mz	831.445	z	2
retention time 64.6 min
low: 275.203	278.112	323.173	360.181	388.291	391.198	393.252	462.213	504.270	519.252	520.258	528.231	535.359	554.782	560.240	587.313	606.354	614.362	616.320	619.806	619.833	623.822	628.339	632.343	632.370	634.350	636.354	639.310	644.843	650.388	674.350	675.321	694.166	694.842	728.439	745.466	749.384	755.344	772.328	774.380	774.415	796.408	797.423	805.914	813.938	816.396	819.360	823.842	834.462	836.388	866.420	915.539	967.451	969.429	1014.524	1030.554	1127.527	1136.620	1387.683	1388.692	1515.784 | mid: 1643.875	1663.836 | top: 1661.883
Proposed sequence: FLDGQINELKDNKK (0.90)
Explained intensity: 44%; Backbone bonds with an ion: 6 of 13; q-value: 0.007; Taxon: Flavobacterium johnsoniae; Measured neutral mass: 1660.875 Da
Peak annotations:
ion	m/z
y(2)	275.203
y(4)	504.270
y(5)	632.370
y(6)	745.466
b(6)	674.350
b(12)	1387.683
b(13)	1515.784
y(5)-H2O	614.362
y(6)-NH3	728.439
b(13)-H2O²⁺	749.384
precursor	1661.883
b(12) isotope	1388.692

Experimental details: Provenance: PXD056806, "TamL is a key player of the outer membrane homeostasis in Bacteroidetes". The sample was obtained from Flavobacterium johnsoniae. The sample: medium: CYE medium. Digestion: trypsin. The measurements were made on timsTOF Pro.